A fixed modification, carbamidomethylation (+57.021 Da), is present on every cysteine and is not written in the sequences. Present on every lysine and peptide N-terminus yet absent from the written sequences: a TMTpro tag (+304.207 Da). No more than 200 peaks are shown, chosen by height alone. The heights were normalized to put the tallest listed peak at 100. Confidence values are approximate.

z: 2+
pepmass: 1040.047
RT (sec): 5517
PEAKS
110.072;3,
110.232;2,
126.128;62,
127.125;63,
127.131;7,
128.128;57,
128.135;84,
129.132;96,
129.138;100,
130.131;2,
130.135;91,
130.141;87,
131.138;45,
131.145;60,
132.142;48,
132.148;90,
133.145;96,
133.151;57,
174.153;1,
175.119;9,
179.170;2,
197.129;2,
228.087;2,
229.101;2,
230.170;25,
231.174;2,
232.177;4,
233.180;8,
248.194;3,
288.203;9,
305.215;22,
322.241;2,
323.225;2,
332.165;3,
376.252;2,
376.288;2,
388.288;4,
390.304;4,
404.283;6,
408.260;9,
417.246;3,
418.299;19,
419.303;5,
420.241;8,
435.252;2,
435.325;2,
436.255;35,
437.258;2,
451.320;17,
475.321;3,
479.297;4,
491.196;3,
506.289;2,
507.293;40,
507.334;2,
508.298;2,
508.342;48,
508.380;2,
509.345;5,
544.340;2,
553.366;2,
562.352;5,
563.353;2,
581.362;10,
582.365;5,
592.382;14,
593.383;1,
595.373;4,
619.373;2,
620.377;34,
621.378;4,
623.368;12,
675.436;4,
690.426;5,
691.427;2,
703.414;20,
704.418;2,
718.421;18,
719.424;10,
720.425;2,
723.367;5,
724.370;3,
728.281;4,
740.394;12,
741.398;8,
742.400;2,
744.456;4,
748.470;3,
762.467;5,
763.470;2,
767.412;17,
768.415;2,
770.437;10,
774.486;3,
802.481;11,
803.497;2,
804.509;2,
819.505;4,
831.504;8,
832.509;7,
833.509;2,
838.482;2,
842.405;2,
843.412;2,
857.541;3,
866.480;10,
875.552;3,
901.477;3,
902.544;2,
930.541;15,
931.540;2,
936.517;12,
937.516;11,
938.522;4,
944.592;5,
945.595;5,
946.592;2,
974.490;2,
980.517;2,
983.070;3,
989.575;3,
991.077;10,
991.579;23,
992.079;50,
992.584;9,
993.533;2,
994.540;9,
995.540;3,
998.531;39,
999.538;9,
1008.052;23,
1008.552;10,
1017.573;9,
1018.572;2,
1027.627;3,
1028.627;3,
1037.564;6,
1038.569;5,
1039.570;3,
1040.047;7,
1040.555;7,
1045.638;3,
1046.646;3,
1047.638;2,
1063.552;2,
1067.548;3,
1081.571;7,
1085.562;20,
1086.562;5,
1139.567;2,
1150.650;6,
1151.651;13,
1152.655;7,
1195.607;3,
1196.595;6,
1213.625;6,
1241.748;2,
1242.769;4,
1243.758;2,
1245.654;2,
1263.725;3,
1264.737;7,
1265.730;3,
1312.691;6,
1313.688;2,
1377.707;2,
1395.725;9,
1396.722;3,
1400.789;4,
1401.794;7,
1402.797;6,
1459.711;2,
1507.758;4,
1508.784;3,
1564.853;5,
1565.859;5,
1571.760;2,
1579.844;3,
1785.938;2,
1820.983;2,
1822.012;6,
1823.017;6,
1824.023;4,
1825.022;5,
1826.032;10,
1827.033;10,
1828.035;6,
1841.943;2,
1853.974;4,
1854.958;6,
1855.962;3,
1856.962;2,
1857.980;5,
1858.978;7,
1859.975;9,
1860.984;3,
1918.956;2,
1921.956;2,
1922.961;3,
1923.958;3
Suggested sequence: MAIM(+15.99)VQSPMFDGK - 99%
Molecular formula: C79[13C]14H153N17[15N]4O25S3 | Calculated monoisotopic mass: 2078.0860 Da | Bonds covered: 12 of 12 | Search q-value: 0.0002 | Protein's organism: Homo sapiens | Stretches of unproven order: none
Fragment assignments: 126.128 = reporter | 127.125 = reporter | 127.131 = reporter | 128.128 = reporter | 128.135 = reporter | 129.132 = reporter | 129.138 = reporter | 130.131 = reporter | 130.135 = reporter | 130.141 = reporter | 131.138 = reporter | 131.145 = reporter | 132.142 = reporter | 132.148 = reporter | 133.145 = reporter | 133.151 = reporter | 305.215 = intact tag | 332.165 = int(AIM(+15.99)) | 408.260 = a1 | 436.255 = b1 | 437.258 = b1 isotope | 451.320 = y1 | 479.297 = a2 | 491.196 = int(PMFD) | 507.293 = b2 | 508.298 = b2 isotope | 508.342 = y2 | 509.345 = y2 isotope | 592.382 = a3 | 593.383 = a3 isotope | 620.377 = b3 | 621.378 = b3 isotope | 623.368 = y3 | 703.414 = b4-CH4SO | 704.418 = b4-CH4SO isotope | 767.412 = b4 | 768.415 = b4 isotope | 770.437 = y4 | 802.481 = b5-CH4SO | 838.482 = a5 | 866.480 = b5 | 901.477 = y5 | 930.541 = b6-CH4SO | 931.540 = b6-CH4SO isotope | 980.517 = y6-H2O | 994.540 = b6 | 995.540 = b6 isotope | 998.531 = y6 | 999.538 = y6 isotope | 1008.052 = p-CH4SO++ | 1008.552 = p-CH4SO++ isotope | 1017.573 = b7-CH4SO | 1018.572 = b7-CH4SO isotope | 1040.047 = p++ | 1040.555 = p++ isotope | 1063.552 = b7-H2O | 1067.548 = y7-H2O | 1081.571 = b7 | 1085.562 = y7 | 1086.562 = y7 isotope | 1195.607 = y8-H2O | 1196.595 = y8-NH3 | 1213.625 = y8 | 1312.691 = y9 | 1313.688 = y9 isotope | 1395.725 = y10-CH4SO | 1396.722 = y10-CH4SO isotope | 1507.758 = b11-CH4SO | 1571.760 = b11 | 1579.844 = y12-CH4SO

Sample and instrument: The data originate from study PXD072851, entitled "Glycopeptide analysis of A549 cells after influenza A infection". Sample conditions: organism: Homo sapiens; influenza A virus; strain: A549; material: cells; fraction: F13. Digestion of the proteins employed trypsin. The fragments were produced by HCD.